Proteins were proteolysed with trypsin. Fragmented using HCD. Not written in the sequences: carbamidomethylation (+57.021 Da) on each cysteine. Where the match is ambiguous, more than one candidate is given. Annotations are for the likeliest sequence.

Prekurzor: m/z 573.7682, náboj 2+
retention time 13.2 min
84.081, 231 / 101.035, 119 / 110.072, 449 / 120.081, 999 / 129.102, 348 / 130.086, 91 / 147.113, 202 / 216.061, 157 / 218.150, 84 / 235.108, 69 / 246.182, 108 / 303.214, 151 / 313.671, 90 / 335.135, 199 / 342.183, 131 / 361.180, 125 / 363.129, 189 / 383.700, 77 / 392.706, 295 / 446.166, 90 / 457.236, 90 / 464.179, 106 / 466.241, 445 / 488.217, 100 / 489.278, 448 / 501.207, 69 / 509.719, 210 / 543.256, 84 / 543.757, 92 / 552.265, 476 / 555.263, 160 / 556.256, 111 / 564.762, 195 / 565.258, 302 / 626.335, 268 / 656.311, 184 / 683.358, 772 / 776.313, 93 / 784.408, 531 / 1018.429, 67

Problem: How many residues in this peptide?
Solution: The peptide is 10 residues long.

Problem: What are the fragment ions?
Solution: 147.113 is y1+ +K | 303.214 is y2+ +R | 489.278 is y4+ +GE | 626.335 is y5+ +H | 313.671 is y5++ | 683.358 is y6+ +G | 342.183 is y6++ | 784.408 is y7+ +T | 392.706 is y7++ | 466.241 is y8++ +F | 101.035 is b1+ +[+43.0058]-G | 216.061 is b2+ +D | 363.129 is b3+ +F | 464.179 is b4+ +T | 129.102 is y1-H2O+ | 130.086 is y1-NH3+ | 383.700 is y7-H2O++ | 457.236 is y8-H2O++ | 446.166 is b4-H2O+ | 335.135 is a3+ | 564.762 is p-H2O++ | 565.258 is p-NH3++ | 84.081 is imm. K-NH3 | 110.072 is imm. H | 120.081 is imm. F

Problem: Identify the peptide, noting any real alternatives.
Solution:
1. [+43.0058]-GDFTGHGERK | secure

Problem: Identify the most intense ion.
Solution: m/z 120.081 = imm. F; the immonium ion of phenylalanine.

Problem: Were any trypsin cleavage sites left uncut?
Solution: Number missed: 1, directly after R9.

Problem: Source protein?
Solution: Transcription factor 20 (TCF20, Q9UGU0), residues 734 to 743.

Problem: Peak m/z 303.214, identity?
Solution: m/z 303.214 is identified as y2+, representing the last 2 residues (RK), charge 1+.